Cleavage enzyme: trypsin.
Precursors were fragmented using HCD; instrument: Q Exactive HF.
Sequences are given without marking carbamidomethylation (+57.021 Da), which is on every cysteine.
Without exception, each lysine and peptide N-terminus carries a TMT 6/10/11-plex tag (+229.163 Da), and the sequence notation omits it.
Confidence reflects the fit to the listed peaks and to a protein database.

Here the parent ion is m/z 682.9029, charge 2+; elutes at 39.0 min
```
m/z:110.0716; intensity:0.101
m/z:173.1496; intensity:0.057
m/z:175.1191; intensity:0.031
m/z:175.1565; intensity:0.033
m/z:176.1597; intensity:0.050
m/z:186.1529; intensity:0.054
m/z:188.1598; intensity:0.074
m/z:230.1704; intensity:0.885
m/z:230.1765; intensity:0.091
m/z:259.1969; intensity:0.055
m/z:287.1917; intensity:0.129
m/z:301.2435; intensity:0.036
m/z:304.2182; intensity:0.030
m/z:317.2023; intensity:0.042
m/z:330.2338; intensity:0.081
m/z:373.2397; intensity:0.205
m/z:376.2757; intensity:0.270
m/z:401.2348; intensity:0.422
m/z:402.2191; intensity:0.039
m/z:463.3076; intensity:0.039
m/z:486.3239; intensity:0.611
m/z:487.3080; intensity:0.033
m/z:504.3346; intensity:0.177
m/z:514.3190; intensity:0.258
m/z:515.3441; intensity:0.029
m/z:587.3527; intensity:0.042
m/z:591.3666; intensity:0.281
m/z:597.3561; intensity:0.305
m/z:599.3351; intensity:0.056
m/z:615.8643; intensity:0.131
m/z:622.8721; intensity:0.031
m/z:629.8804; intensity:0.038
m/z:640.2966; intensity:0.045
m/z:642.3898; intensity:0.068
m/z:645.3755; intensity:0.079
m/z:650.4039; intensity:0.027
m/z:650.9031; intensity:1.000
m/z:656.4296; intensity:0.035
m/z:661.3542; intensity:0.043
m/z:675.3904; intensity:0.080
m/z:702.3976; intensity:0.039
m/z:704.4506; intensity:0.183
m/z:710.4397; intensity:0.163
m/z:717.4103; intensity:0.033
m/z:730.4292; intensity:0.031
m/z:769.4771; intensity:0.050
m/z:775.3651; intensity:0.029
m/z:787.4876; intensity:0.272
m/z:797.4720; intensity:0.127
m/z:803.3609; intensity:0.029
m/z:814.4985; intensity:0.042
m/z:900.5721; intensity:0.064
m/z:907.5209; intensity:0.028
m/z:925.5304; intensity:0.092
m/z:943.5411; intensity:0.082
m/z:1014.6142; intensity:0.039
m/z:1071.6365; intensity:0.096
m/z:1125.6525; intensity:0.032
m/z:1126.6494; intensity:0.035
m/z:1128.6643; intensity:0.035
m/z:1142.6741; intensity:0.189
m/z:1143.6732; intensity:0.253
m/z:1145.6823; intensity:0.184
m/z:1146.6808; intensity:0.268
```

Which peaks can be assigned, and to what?
y1 +K at 376.2757, y2 +Q at 504.3346, y3 +S at 591.3666, y4 +L at 704.4506, b1 +G at 287.1917, b2 +N at 401.2348, b3 +I at 514.3190, b4 +M(ox) at 661.3542, y2-NH3 at 487.3080, y5-CH4SO at 787.4876, y6-CH4SO at 900.5721, y7-CH4SO at 1014.6142, b4-CH4SO at 597.3561, b5-CH4SO at 710.4397, b6-CH4SO at 797.4720, b7-CH4SO at 925.5304, a1 at 259.1969, a2 at 373.2397, a3 at 486.3239, parent-CH4SO++ at 650.9031, cleaved tag at 230.1704

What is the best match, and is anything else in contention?
GNIM(ox)LSQK
Confidence in the match: very high, 99%
Close rivals: none in contention

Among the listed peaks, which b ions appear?
b1, b2, b3 and b4.

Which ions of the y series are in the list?
y1, y2, y3 and y4.